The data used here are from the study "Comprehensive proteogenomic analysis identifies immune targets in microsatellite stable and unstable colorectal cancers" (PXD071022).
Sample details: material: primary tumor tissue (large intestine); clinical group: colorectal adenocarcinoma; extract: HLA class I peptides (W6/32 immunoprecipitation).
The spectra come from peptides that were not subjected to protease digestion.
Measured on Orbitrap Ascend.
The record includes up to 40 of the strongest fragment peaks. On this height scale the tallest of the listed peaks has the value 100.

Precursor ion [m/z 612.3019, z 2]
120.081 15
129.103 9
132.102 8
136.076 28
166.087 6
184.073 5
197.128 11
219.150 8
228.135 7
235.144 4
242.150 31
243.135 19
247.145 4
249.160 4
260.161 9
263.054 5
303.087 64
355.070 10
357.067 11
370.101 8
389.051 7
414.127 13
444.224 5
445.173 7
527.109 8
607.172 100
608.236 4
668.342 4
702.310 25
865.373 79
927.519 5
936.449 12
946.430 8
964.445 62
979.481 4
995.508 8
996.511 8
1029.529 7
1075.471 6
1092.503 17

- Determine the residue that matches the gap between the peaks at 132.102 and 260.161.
  The distance between the peaks is 128.059, which fits the residue mass of glutamine (Q), 128.059.

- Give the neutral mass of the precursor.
  Mass (neutral) 1222.589 Da, computed as (m/z − 1.00728) × 2.

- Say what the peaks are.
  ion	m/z
y1	132.102
y2	260.161
b3	444.224
b5	702.310
b6	865.373
b7	964.445
b8	1092.503
y2-H2O	242.150
y2-NH3	243.135
b7-H2O	946.430
b8-NH3	1075.471
a7	936.449
int VQ	228.135
int EWE	445.173
int WEEY	608.236
imm(Y)	136.076

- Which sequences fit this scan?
  KEWEEYVQI
Estimated probability: 99%

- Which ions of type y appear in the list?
  y1 and y2.

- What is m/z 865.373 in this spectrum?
  The peak at m/z 865.373 is b6: the first 6 residues (KEWEEY), charge 1+.

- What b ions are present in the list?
  b3, b5, b6, b7 and b8.